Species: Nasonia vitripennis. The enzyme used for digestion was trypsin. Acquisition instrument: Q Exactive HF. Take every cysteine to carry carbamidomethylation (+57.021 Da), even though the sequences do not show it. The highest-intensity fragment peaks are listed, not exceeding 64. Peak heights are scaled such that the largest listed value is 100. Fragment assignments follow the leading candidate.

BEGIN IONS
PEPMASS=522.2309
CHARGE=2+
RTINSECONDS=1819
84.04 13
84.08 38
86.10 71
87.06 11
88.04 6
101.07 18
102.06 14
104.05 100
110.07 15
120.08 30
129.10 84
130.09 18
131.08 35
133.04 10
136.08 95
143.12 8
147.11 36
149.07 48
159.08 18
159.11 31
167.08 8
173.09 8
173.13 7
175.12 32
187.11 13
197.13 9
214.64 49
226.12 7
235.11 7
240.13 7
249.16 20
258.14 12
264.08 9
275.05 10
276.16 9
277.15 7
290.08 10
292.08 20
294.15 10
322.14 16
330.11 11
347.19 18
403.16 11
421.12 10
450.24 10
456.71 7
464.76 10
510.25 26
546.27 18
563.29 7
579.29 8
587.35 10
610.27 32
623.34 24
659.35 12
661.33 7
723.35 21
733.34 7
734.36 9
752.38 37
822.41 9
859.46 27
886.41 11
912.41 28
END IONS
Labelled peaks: 147.11 y1; 276.16 y2; 347.19 y3; 510.25 y4; 623.34 y5; 752.38 y6; 912.41 y7; 456.71 y7 2+; 292.08 b2; 421.12 b3; 129.10 y1-H2O; 130.09 y1-NH3; 258.14 y2-H2O; 734.36 y6-H2O; 264.08 a2; 403.16 int(CEI); 84.04 imm(E-H2O); 84.08 imm(K-NH3); 86.10 imm(L/I); 102.06 imm(E); 104.05 imm(M); 133.04 imm(C(cam)); 136.08 imm(Y)
Peptide call: MCEIYAEK, probability 99%
Mods: only the fixed ones; Mass error: +0.9 ppm; Bonds covered: 7 of 7; Source protein: Neurochondrin-like protein (103316962, A0A7M7M241); Position in protein: 158-165; Measured neutral mass: 1042.447 Da; Stretches of unproven order: none
Probably co-isolated: SAYLCGVM(ox)K (2+, m/z 522.75): 159.08 b2; 294.15 y2; 322.14 b3; 450.24 y4; 610.27 y5; 723.35 y6; 886.41 y7